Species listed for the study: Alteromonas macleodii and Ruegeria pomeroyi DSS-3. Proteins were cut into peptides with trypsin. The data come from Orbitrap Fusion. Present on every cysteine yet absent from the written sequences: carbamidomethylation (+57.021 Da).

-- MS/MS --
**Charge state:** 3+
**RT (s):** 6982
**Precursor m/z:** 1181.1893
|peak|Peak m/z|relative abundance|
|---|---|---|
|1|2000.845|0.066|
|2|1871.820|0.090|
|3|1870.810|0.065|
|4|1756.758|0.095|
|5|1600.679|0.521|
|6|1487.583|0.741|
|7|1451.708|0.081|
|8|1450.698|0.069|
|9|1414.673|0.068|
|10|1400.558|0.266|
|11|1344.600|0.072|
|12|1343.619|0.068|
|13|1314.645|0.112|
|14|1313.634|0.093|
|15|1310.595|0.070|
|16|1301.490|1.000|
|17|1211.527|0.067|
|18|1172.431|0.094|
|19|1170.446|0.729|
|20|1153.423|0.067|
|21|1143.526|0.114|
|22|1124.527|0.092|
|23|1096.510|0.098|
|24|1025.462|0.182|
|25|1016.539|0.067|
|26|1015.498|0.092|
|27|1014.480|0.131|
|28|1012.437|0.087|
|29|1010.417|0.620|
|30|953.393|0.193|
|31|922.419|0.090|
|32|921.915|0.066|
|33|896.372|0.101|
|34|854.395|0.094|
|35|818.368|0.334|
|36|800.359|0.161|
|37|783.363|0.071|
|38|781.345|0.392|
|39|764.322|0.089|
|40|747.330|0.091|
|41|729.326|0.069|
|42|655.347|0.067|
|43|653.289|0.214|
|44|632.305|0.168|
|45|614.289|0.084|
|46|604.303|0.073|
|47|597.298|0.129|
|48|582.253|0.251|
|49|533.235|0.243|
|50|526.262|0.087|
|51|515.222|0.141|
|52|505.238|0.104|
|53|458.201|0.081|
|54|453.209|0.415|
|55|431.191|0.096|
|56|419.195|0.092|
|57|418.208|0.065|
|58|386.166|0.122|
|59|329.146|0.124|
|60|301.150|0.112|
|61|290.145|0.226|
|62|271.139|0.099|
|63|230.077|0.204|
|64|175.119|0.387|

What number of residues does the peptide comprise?
The peptide is 36 residues long.

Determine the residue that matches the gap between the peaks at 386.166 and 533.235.
gap=147.069; residue=phenylalanine (F); residue mass=147.068

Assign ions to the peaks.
[(175.12, "y1 +R"), (290.15, "y2 +D"), (453.21, "y3 +Y"), (582.25, "y4 +E"), (653.29, "y5 +A"), (781.35, "y6 +Q"), (896.37, "y7 +D"), (953.39, "y8 +G"), (1010.42, "y9 +G"), (1170.45, "y10 +C"), (1301.49, "y11 +M"), (1400.56, "y12 +V"), (1487.58, "y13 +S"), (1600.68, "y14 +L"), (1756.76, "y16 +GV"), (1870.81, "y17 +N"), (230.08, "b3 +DGG"), (329.15, "b4 +V"), (386.17, "b5 +G"), (533.24, "b6 +F"), (632.31, "b7 +V"), (747.33, "b8 +D"), (818.37, "b9 +A"), (1014.48, "b11 +PV"), (1343.62, "b15"), (1414.67, "b16 +A"), (764.32, "y6-NH3"), (1153.42, "y10-NH3"), (515.22, "b6-H2O"), (614.29, "b7-H2O"), (729.33, "b8-H2O"), (800.36, "b9-H2O"), (301.15, "a4"), (505.24, "a6"), (271.14, "internal NGV"), (419.20, "internal GFVD"), (526.26, "internal PVSGGQ"), (1871.82, "y17 iso1")]

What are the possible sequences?
DGGVGFVDAPVSGGQAGAENGVLSVMCGGDQAEYDR - 99%

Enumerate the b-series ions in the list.
b3, b4, b5, b6, b7, b8, b9, b11, b15 and b16.